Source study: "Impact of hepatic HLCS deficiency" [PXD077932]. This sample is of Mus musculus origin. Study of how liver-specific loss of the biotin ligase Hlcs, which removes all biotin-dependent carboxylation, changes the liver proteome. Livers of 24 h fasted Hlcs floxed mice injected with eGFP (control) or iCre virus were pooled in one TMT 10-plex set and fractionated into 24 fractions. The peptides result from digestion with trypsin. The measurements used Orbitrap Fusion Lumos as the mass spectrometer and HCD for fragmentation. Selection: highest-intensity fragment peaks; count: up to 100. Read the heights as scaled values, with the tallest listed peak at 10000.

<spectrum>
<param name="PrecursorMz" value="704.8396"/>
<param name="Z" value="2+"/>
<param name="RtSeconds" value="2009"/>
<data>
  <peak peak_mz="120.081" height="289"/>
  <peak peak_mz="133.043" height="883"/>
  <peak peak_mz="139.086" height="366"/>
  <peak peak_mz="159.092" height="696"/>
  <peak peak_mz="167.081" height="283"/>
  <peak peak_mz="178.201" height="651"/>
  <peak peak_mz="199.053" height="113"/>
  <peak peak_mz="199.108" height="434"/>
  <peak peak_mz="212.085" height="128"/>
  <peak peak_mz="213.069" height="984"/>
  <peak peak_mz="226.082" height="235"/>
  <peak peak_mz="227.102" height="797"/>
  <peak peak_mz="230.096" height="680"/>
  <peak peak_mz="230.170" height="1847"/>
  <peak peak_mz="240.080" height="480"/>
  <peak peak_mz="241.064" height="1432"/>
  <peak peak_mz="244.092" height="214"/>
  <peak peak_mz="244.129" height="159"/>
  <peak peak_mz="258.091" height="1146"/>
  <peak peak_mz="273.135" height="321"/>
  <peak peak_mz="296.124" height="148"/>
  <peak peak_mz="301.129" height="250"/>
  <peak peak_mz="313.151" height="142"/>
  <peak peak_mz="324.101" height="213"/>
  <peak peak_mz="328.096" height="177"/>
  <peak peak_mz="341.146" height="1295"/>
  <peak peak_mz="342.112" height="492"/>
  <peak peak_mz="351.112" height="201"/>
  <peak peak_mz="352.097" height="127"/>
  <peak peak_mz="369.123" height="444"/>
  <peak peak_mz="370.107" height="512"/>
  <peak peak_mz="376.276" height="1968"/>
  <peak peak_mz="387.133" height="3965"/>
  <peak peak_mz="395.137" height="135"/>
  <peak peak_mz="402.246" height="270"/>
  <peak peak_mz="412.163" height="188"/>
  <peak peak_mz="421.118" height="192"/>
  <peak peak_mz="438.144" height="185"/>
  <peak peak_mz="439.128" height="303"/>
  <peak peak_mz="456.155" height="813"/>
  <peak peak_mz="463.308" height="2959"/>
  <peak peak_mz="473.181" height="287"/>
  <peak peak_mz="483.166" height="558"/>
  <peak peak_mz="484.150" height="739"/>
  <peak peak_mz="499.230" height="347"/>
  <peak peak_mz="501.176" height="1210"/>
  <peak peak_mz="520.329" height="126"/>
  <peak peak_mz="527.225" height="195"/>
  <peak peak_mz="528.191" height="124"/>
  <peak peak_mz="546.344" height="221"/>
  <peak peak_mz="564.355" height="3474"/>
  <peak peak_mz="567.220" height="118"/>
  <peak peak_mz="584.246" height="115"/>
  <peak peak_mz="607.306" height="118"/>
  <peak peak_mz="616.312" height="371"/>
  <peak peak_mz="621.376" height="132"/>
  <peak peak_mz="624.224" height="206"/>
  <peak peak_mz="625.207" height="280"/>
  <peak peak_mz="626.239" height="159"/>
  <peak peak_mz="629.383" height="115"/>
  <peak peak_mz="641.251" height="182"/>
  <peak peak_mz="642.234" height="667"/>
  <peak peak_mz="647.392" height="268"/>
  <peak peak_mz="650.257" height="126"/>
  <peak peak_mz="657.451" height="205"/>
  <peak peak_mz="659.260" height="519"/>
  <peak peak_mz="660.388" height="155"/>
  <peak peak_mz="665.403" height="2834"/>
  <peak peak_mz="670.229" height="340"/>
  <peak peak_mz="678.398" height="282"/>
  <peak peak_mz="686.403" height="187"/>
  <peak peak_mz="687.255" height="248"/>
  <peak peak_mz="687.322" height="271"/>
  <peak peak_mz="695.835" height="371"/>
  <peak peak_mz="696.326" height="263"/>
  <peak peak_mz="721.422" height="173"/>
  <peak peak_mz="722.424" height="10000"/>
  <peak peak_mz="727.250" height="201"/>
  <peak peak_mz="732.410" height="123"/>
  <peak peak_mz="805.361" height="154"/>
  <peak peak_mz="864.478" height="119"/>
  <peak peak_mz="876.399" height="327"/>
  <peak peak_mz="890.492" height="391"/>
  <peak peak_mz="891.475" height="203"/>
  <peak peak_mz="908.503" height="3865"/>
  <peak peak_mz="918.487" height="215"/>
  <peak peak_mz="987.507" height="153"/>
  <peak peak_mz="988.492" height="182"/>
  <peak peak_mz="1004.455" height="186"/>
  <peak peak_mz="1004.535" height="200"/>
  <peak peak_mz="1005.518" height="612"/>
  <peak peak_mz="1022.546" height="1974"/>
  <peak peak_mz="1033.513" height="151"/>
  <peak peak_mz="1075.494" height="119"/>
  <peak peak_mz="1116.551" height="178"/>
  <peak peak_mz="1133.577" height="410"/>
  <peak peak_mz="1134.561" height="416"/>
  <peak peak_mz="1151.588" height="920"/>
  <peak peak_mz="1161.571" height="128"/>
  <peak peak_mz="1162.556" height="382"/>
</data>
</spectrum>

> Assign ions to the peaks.
133.043 → a1
159.092 → Imm-W
199.108 → internal PE-CO
226.082 → internal EN-H2O
227.102 → internal PE
230.096 → a2
230.170 → cleaved tag
240.080 → b2-H2O
244.092 → internal EN
258.091 → b2
273.135 → internal NW-CO
301.129 → internal NW
341.146 → internal PEN
369.123 → b3-H2O
376.276 → y1
387.133 → b3
463.308 → y2
473.181 → a4
483.166 → b4-H2O
484.150 → b4-NH3
501.176 → b4
527.225 → internal PENW
546.344 → y3-H2O
564.355 → y3
584.246 → internal PENWG
616.312 → y9-NH3++
647.392 → y4-H2O
659.260 → a5
665.403 → y4
670.229 → b5-NH3
687.255 → b5
695.835 → prec-H2O++
696.326 → prec-NH3++
722.424 → y5
727.250 → b6-NH3
890.492 → y6-H2O
891.475 → y6-NH3
908.503 → y6
1004.535 → y7-H2O
1005.518 → y7-NH3
1022.546 → y7
1133.577 → y8-H2O
1134.561 → y8-NH3
1151.588 → y8

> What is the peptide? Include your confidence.
C[Carbamidomethyl]PENWGTTSK[TMT6plex]
Conf.: secure
Runners-up: -

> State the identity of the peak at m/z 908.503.
The identity of the m/z 908.503 peak is y6: the last 6 residues (WGTTSK), charge 1+.

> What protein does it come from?
Macrophage mannose receptor 1 (Mrc1, Q61830), residues 646 to 655.

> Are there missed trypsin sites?
There are none.